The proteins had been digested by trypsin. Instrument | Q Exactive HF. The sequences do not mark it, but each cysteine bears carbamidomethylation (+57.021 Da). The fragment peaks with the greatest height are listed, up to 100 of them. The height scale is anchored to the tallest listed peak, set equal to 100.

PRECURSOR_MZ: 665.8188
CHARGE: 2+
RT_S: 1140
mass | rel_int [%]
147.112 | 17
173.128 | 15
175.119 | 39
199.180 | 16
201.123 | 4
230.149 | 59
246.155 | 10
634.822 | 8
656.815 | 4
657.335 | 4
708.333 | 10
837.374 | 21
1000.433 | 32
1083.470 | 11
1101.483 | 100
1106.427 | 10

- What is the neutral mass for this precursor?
  The m/z less the proton mass (1.00728), all multiplied by 2, is 1329.623 Da.

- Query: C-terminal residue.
  Arginine, i.e. R.

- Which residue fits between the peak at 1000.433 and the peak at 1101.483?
  Between the peaks lies a gap of 101.050, matching threonine (T), for which the residue mass is 101.048.

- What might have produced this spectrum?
  TKTYQ(+0.98)FEGEAR (very high)

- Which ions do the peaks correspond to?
  * 175.119 = y1
* 230.149 = b2
* 246.155 = y2
* 656.815 = prec-H2O^2+
* 708.333 = y6
* 837.374 = y7
* 1000.433 = y8
* 1083.470 = y9-H2O
* 1101.483 = y9

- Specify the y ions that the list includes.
  y1, y2, y6, y7, y8 and y9.

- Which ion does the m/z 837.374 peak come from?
  m/z 837.374 is y7: the last 7 residues (QFEGEAR), charge 1+.

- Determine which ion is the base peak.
  The m/z 1101.483 peak is y9, meaning the last 9 residues (TYQFEGEAR), charge 1+.

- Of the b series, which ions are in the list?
  b2.